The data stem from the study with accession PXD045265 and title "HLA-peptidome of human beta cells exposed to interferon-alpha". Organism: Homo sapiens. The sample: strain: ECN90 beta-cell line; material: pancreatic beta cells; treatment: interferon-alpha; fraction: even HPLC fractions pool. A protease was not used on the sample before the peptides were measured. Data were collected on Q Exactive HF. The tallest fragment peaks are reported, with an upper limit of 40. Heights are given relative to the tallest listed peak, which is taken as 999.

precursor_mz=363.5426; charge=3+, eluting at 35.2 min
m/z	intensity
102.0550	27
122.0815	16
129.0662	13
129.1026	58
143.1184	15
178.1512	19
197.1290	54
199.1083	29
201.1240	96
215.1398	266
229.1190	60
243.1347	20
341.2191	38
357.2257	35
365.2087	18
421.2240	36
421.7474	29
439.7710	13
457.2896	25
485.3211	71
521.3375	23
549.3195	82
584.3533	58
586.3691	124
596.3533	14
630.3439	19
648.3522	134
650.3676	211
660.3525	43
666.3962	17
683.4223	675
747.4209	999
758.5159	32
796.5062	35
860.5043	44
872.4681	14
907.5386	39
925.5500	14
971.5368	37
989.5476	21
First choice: VEIPTKM(+15.99)RV
Match probability: 99%
Other possibilities: n/a
Chemical formula: C47H85N13O14S | Precursor error: +0.0 ppm | Cleavages seen: 7 of 8 | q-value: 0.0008 | Organism: Homo sapiens | Order not shown by the fragments: M7-R8
Peak identities:
102.0550 imm(E)
199.1083 int. PT
201.1240 a2
215.1398 int. EI-28
229.1190 b2
243.1347 int. EI
357.2257 y3-64
365.2087 y6-18^2+
421.2240 y3
421.7474 y7-18^2+
485.3211 y4-64
549.3195 y4
586.3691 y5-64
630.3439 int. PTKM(+15.99)R
650.3676 y5
683.4223 y6-64
747.4209 y6
796.5062 y7-64
860.5043 y7
907.5386 b8-64
925.5500 y8-64
971.5368 b8
989.5476 y8